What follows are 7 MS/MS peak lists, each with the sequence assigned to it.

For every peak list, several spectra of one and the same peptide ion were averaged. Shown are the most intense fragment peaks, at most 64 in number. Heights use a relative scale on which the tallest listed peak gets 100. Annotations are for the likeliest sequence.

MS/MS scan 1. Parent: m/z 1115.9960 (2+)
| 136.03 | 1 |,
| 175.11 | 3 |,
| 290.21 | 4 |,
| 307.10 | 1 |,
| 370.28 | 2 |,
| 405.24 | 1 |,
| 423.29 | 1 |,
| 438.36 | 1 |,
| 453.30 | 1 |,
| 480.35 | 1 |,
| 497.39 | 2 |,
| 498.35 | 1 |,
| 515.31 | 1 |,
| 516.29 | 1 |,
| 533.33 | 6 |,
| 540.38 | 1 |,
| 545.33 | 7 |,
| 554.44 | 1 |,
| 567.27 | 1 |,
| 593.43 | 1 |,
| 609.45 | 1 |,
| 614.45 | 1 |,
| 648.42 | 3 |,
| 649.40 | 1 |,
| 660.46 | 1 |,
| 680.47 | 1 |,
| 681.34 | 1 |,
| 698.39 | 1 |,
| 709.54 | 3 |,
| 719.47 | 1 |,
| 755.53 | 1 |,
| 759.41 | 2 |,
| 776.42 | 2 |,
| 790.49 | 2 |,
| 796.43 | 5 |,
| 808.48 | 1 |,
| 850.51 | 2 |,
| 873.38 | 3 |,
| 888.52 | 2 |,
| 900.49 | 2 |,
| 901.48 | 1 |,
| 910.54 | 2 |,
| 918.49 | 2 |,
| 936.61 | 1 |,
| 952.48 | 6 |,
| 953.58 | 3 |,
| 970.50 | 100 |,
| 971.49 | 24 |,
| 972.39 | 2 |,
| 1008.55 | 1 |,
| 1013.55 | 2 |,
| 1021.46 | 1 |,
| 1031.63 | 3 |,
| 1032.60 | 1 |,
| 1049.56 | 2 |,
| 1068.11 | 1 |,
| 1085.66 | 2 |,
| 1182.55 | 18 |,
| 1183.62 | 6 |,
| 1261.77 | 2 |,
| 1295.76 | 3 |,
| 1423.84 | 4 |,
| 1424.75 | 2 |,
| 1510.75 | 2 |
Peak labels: 175.11 -> y1; 290.21 -> y2; 405.24 -> y3; 533.33 -> y4; 759.41 -> y6-NH3; 776.42 -> y6; 873.38 -> y7; 918.49 -> b11-H2O; 952.48 -> y8-H2O; 953.58 -> y8-H2O M+1; 970.50 -> y8; 971.49 -> y8 M+1; 1031.63 -> b12-H2O; 1032.60 -> b12-H2O M+1; 1049.56 -> b12; 1182.55 -> y10; 1183.62 -> y10 M+1; 1295.76 -> y11; 1423.84 -> y13; 1424.75 -> y13 M+1; 1510.75 -> y14
Ranking:
* YSTSGGPASGALPDPPQDQDDR (confidence 99%)

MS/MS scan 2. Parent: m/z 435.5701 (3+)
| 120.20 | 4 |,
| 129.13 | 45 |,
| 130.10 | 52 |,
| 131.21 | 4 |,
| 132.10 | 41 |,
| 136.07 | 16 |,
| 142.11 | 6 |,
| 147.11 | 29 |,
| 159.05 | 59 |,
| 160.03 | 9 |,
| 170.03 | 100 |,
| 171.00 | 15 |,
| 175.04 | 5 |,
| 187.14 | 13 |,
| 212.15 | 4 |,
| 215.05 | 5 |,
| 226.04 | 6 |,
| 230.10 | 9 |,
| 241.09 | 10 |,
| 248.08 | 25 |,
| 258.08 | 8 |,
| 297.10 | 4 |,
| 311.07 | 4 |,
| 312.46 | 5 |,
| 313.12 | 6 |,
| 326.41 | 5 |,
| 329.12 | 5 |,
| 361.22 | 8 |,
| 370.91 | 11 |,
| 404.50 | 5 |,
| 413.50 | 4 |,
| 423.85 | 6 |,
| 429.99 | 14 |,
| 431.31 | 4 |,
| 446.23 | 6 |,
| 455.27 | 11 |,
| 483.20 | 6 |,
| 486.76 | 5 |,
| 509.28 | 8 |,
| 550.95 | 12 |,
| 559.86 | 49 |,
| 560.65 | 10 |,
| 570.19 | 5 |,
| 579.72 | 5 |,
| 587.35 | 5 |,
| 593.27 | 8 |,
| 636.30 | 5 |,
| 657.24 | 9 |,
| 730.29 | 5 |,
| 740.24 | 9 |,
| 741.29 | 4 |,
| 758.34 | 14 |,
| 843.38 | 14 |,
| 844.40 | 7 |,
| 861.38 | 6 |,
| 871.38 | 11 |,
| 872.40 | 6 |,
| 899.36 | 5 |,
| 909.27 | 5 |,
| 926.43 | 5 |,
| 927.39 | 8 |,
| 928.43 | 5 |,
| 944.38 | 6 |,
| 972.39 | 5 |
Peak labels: 129.13 -> y1-H2O; 130.10 -> y1-NH3; 147.11 -> y1; 159.05 -> imm W; 230.10 -> y2-H2O; 248.08 -> y2; 361.22 -> y3; 431.31 -> y8^2; 509.28 -> y9^2; 550.95 -> y10-H2O^2; 559.86 -> y10^2; 579.72 -> b10^2; 636.30 -> y6; 843.38 -> b7; 844.40 -> b7 M+1; 861.38 -> y8; 926.43 -> b8-H2O; 944.38 -> b8
Ranking:
* WTRPQSSTLTK (confidence 99%)

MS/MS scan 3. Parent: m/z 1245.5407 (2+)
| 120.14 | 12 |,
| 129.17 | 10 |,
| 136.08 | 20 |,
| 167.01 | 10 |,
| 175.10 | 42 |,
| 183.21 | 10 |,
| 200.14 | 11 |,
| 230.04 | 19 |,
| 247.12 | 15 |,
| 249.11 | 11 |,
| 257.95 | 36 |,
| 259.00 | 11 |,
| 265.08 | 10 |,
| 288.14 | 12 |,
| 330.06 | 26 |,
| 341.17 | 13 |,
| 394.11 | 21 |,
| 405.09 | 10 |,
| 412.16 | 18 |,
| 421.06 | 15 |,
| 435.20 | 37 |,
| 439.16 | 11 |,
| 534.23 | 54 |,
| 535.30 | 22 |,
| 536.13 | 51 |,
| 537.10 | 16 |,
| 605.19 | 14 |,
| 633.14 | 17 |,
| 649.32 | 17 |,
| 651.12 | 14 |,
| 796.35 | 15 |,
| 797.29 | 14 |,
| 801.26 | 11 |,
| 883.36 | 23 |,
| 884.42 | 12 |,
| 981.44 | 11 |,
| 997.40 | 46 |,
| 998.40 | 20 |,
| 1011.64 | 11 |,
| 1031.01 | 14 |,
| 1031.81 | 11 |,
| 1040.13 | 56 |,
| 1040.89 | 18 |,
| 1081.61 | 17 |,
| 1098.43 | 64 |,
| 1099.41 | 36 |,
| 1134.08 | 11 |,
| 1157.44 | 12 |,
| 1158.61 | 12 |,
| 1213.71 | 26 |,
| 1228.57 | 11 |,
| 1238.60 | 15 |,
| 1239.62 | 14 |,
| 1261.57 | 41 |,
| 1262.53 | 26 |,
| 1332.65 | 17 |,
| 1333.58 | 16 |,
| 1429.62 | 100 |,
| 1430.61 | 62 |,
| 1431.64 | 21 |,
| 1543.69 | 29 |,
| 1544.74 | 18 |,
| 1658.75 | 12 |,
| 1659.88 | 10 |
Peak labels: 120.14 -> imm F; 175.10 -> y1; 247.12 -> b2-H2O; 265.08 -> b2; 288.14 -> y2; 394.11 -> b3-H2O; 412.16 -> b3; 435.20 -> y3; 534.23 -> y4; 535.30 -> y4 M+1; 649.32 -> y5; 651.12 -> b5-H2O; 796.35 -> y6; 883.36 -> y7; 884.42 -> y7 M+1; 997.40 -> y8; 998.40 -> y8 M+1; 1031.01 -> y17-H2O^2; 1040.13 -> y17^2; 1098.43 -> y9; 1099.41 -> y9 M+1; 1261.57 -> y10; 1262.53 -> y10 M+1; 1332.65 -> y11; 1333.58 -> y11 M+1; 1429.62 -> y12; 1430.61 -> y12 M+1; 1543.69 -> y13; 1544.74 -> y13 M+1; 1658.75 -> y14; 1659.88 -> y14 M+1
Ranking:
* YTM(ox)PC(cam)YDNPAYTNSFDVFIR (confidence 99%)

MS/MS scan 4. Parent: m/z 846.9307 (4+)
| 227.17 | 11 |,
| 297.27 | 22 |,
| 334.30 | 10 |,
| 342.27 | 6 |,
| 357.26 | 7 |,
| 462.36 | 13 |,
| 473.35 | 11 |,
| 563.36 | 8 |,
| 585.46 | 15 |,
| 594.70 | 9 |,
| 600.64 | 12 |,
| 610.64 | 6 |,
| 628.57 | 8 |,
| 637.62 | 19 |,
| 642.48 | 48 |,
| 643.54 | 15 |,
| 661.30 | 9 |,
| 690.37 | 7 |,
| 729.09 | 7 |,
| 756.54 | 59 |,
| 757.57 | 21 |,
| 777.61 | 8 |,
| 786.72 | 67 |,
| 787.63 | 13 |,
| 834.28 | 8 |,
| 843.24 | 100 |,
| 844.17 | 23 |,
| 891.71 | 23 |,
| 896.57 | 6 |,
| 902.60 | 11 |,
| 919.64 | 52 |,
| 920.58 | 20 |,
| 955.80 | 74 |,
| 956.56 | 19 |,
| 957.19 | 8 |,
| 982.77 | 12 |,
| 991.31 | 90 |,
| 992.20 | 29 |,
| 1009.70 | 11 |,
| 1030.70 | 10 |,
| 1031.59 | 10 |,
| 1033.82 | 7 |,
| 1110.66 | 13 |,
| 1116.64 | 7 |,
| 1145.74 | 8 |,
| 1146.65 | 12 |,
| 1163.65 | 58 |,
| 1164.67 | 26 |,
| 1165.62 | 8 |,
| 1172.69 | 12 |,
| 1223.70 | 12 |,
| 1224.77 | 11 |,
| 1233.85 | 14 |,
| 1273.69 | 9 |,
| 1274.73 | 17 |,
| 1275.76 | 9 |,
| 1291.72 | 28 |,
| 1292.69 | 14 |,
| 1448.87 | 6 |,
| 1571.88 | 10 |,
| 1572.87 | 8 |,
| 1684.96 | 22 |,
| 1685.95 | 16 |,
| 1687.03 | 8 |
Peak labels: 334.30 -> b3; 342.27 -> y3-NH3; 462.36 -> b4; 585.46 -> y5; 594.70 -> b15^3; 637.62 -> b16^3 or y11-H2O^2; 642.48 -> y6; 643.54 -> y6 M+1; 661.30 -> b17^3; 729.09 -> b12^2; 756.54 -> y7; 757.57 -> y7 M+1; 786.72 -> b13^2; 843.24 -> b14^2; 891.71 -> b15^2; 896.57 -> b8; 902.60 -> y8-NH3; 919.64 -> y8; 920.58 -> y8 M+1; 955.80 -> b16^2; 991.31 -> b17^2; 1009.70 -> b9; 1031.59 -> y9-NH3; 1145.74 -> y10-H2O; 1146.65 -> y10-NH3; 1163.65 -> y10; 1164.67 -> y10 M+1; 1172.69 -> b10; 1233.85 -> b21^2; 1273.69 -> y11-H2O; 1274.73 -> y11-NH3; 1275.76 -> y11-NH3 M+1; 1291.72 -> y11; 1571.88 -> b13; 1572.87 -> b13 M+1; 1684.96 -> b14; 1685.95 -> b14 M+1
Ranking:
* YGIQPHVTIYHFDLPQALQDEYNGLLSPR (confidence 99%)

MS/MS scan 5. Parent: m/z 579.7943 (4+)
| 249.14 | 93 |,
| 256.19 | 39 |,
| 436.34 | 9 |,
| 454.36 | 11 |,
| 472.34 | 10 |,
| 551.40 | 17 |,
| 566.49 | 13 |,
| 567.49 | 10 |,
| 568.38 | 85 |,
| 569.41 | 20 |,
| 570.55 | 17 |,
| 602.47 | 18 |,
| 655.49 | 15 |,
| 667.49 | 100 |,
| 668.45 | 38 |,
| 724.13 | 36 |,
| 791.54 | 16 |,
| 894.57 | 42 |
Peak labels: 249.14 -> a2; 551.40 -> y4-NH3; 566.49 -> a5; 568.38 -> y4; 569.41 -> y4 M+1; 655.49 -> y13^2; 667.49 -> y5; 668.45 -> y5 M+1; 724.13 -> y14^2; 894.57 -> y8
Ranking:
* YLAM(ox)VLYHAGDTAGAVVQQHR (confidence 90%)

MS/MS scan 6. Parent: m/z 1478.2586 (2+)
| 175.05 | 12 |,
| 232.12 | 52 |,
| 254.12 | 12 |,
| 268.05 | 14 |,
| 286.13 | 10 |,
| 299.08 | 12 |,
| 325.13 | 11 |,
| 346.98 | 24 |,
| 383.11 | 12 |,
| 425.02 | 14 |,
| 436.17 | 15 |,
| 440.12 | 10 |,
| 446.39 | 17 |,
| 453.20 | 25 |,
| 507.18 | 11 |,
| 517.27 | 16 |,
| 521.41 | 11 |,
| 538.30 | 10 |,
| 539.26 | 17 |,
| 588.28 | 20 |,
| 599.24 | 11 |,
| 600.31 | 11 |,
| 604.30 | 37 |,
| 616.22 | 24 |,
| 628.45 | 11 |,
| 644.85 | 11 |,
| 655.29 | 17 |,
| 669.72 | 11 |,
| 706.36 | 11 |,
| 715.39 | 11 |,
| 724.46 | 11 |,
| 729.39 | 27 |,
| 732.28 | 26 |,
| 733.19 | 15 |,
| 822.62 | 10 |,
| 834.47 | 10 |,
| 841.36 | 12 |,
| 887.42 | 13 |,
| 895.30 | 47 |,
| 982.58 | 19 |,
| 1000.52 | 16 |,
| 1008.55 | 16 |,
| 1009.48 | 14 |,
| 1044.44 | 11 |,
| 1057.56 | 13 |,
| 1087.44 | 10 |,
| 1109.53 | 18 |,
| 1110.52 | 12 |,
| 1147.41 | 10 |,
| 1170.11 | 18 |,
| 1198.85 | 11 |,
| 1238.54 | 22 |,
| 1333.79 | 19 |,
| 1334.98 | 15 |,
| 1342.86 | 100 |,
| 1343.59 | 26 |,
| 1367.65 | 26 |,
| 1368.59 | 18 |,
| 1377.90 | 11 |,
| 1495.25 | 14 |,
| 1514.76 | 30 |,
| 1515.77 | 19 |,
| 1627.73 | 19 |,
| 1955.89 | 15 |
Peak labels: 175.05 -> y1; 232.12 -> y2; 254.12 -> b3-H2O; 517.27 -> y5; 521.41 -> b6-H2O; 539.26 -> b6; 604.30 -> y6; 706.36 -> b8-H2O; 715.39 -> y7-NH3; 724.46 -> b8; 732.28 -> y7; 733.19 -> y7 M+1; 887.42 -> b9; 895.30 -> y8; 982.58 -> b10-H2O; 1000.52 -> b10; 1008.55 -> y9; 1087.44 -> b11; 1109.53 -> y10; 1110.52 -> y10 M+1; 1238.54 -> y11; 1333.79 -> y25-H2O^2; 1342.86 -> y25^2; 1367.65 -> y12; 1368.59 -> y12 M+1; 1514.76 -> y13; 1515.77 -> y13 M+1; 1627.73 -> y14; 1955.89 -> y18
Ranking:
* VTAPGLGQYISGAILFEETLYQSAVDGR (confidence 99%)

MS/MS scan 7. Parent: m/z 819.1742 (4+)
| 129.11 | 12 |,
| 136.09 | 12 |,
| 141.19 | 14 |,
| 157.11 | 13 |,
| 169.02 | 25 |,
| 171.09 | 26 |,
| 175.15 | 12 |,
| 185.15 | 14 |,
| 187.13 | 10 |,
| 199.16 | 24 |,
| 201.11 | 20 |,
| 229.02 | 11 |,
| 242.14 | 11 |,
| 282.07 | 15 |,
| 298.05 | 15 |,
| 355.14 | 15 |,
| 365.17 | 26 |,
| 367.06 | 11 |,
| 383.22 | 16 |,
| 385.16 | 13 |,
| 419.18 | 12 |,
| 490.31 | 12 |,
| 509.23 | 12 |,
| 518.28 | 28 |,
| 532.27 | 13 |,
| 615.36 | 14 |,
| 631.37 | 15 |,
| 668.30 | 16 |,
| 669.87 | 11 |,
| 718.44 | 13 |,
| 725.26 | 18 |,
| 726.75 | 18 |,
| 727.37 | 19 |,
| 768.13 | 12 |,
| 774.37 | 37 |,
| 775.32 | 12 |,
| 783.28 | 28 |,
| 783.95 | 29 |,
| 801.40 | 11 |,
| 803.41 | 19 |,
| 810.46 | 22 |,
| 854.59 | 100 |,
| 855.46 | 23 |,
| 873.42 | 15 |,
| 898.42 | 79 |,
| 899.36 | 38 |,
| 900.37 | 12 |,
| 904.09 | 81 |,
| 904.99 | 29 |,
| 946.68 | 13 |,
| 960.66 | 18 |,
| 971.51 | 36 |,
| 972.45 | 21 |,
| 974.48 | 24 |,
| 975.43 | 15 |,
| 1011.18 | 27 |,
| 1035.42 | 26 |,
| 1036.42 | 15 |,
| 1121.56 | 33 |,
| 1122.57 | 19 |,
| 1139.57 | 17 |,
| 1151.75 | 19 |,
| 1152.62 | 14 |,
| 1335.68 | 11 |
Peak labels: 136.09 -> imm Y; 157.11 -> y1-H2O; 171.09 -> a2; 175.15 -> y1; 199.16 -> b2; 298.05 -> b3; 355.14 -> b4; 383.22 -> y3-NH3; 490.31 -> a5; 518.28 -> b5; 615.36 -> y5; 631.37 -> b6; 669.87 -> y12^2; 727.37 -> y6-NH3 or y13^2; 774.37 -> b16-H2O^2; 801.40 -> y7; 803.41 -> b8; 854.59 -> b18^2; 898.42 -> y8; 899.36 -> y8 M+1; 904.09 -> y17^2; 971.51 -> b10; 972.45 -> b10 M+1; 1035.42 -> y9; 1036.42 -> y9 M+1; 1121.56 -> b12-H2O; 1122.57 -> b12-H2O M+1; 1139.57 -> b12; 1335.68 -> b14-H2O
Ranking:
* VVVGYIGDPAPALTLVAAIN(deam)SSEHPGESQQPR (confidence 99%)

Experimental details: Derived from Zea mays. The fragments were produced by HCD. The fragment scans are low resolution (about ±0.5 m/z).